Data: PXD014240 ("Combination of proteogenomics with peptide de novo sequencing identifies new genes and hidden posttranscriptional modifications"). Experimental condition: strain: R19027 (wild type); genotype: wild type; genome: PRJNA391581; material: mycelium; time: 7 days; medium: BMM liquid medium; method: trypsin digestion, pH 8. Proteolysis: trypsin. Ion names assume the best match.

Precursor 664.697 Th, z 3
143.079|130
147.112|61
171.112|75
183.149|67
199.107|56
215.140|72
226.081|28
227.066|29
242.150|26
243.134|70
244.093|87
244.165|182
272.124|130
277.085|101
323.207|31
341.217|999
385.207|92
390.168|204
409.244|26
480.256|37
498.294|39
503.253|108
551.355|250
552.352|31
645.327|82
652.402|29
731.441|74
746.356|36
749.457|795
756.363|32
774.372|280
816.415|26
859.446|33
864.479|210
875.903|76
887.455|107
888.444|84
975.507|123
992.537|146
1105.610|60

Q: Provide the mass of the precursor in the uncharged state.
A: The expression (m/z − 1.00728) × 3 evaluates to 1991.069 Da.

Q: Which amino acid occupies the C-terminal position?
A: That is lysine (K).

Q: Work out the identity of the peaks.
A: 147.112 y1, 244.165 y2, 341.217 y3, 171.112 y3++, 551.355 y5, 652.402 y6, 749.457 y7, 864.479 y8, 992.537 y9, 143.079 b2, 272.124 b3, 385.207 b4, 498.294 b5, 645.327 b6, 774.372 b7, 887.455 b8, 323.207 y3-H2O, 731.441 y7-H2O, 975.507 y9-NH3, 756.363 b7-H2O, 199.107 int(PT), 215.140 int(EL-CO), 242.150 int(LQ), 243.134 int(EL), 244.093 int(QD), 277.085 int(M[Oxidation]E), 390.168 int(LM[Oxidation]E), 409.244 int(PTPL), 503.253 int(ELLM[Oxidation])

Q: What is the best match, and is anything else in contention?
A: AAELLM[Oxidation]ELLQDPTPLPPK (99%)